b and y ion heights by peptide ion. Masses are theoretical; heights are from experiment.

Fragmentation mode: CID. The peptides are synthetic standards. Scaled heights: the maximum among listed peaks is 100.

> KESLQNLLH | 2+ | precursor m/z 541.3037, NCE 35
156.077 18 y(1)
229.634 1 b(4)^2
248.648 1 y(4)^2
258.145 6 b(2)
269.161 13 y(2)
293.663 1 b(5)^2
312.677 1 y(5)^2
345.177 2 b(3)
369.219 1 y(6)^2
382.245 5 y(3)
407.227 2 b(7)^2
412.735 1 y(7)^2
458.261 4 b(4)
463.769 1 b(8)^2
477.256 1 y(8)^2
496.288 15 y(4)
586.320 4 b(5)
624.346 9 y(5)
700.362 6 b(6)
737.430 7 y(6)
813.446 16 b(7)
824.462 43 y(7)
926.531 100 b(8)
953.505 38 y(8)

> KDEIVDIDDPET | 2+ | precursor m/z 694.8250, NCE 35
244.129 3 b(2)
249.108 1 y(2)
346.161 52 y(3)
373.172 1 b(3)
407.221 1 b(7)^2
461.188 20 y(4)
486.256 20 b(4)
570.775 10 b(10)^2
576.215 43 y(5)
585.324 89 b(5)
635.296 42 b(11)^2
700.351 4 b(6)
804.326 66 y(7)
813.435 100 b(7)
903.394 21 y(8)
928.462 31 b(8)
1016.478 2 y(9)
1043.489 64 b(9)
1140.542 4 b(10)
1145.521 1 y(10)
1260.548 1 y(11)
1269.584 7 b(11)

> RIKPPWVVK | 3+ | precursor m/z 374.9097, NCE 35
147.113 26 y(1)
173.128 1 y(3)^2
246.181 7 y(2)
248.174 45 b(4)^2
266.168 1 y(4)^2
270.192 13 b(2)
296.700 16 b(5)^2
314.694 6 y(5)^2
345.250 11 y(3)
363.221 74 y(6)^2
389.740 23 b(6)^2
398.287 64 b(3)
427.268 2 y(7)^2
439.274 96 b(7)^2
483.810 2 y(8)^2
488.808 100 b(8)^2
495.340 5 b(4)
531.329 12 y(4)
592.393 1 b(5)
628.382 30 y(5)
725.434 8 y(6)
778.472 1 b(6)
853.529 1 y(7)
877.541 3 b(7)

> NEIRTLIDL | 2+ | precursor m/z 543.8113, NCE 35
244.093 18 b(2)
247.129 53 y(2)
257.143 1 b(4)^2
307.666 1 b(5)^2
357.177 15 b(3)
360.213 16 y(3)
364.208 3 b(6)^2
420.751 11 b(7)^2
422.269 4 y(7)^2
473.297 3 y(4)
478.264 100 b(8)^2
486.790 8 y(8)^2
513.278 11 b(4)
574.345 7 y(5)
614.326 2 b(5)
727.410 32 b(6)
730.446 22 y(6)
840.494 95 b(7)
843.530 37 y(7)
955.521 14 b(8)
972.572 1 y(8)

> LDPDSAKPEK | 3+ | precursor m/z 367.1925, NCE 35
147.113 1 y(1)
187.108 1 y(3)^2
229.118 18 b(2)
251.155 1 y(4)^2
286.674 1 y(5)^2
326.171 1 b(3)
330.190 2 y(6)^2
373.208 1 y(3)
387.703 1 y(7)^2
412.711 1 b(8)^2
436.230 100 y(8)^2
441.198 1 b(4)
477.232 1 b(9)^2
493.743 6 y(9)^2
501.303 1 y(4)
572.340 1 y(5)
599.267 1 b(6)
659.372 1 y(6)
727.362 1 b(7)
774.399 1 y(7)

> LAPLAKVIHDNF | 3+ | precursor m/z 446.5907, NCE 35
166.086 3 y(1)
185.128 11 b(2)
280.129 1 y(2)
282.181 1 b(3)
297.702 1 b(6)^2
323.153 1 y(5)^2
347.237 1 b(7)^2
372.687 1 y(6)^2
395.156 1 y(3)
395.265 1 b(4)
436.735 1 y(7)^2
466.302 1 b(5)
472.253 1 y(8)^2
472.308 1 b(9)^2
528.795 1 y(9)^2
529.821 1 b(10)^2
532.215 1 y(4)
577.322 100 y(10)^2
586.843 7 b(11)^2
594.397 1 b(6)
612.840 4 y(11)^2
645.299 1 y(5)
693.466 1 b(7)
744.367 1 y(6)
806.550 1 b(8)
872.462 1 y(7)
943.500 1 y(8)
943.609 1 b(9)
1056.584 1 y(9)

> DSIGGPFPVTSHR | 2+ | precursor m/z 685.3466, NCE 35
203.066 1 b(2)
312.178 5 y(2)
316.150 1 b(3)
348.693 6 y(6)^2
373.172 5 b(4)
399.210 14 y(3)
422.227 3 y(7)^2
430.193 4 b(5)
470.754 20 y(8)^2
499.264 26 y(9)^2
500.258 40 y(4)
527.775 74 y(10)^2
584.317 45 y(11)^2
598.291 1 b(12)^2
599.326 4 y(5)
627.833 64 y(12)^2
674.314 8 b(7)
696.379 100 y(6)
771.367 1 b(8)
843.447 7 y(7)
870.436 9 b(9)
940.500 57 y(8)
971.483 3 b(10)
997.521 26 y(9)
1054.543 38 y(10)
1058.515 2 b(11)
1167.627 1 y(11)
1195.574 5 b(12)

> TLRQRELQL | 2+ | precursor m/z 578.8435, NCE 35
215.139 7 b(2)
250.153 1 b(4)^2
260.160 4 y(2)
328.204 17 b(5)^2
371.240 10 b(3)
373.245 3 y(3)
392.725 47 b(6)^2
393.727 3 y(6)^2
449.267 28 b(7)^2
471.778 12 y(7)^2
499.299 17 b(4)
502.287 3 y(4)
513.296 100 b(8)^2
528.320 17 y(8)^2
655.400 9 b(5)
658.388 9 y(5)
784.442 5 b(6)
786.447 16 y(6)
897.526 3 b(7)
942.548 1 y(7)
1025.585 2 b(8)
1055.632 1 y(8)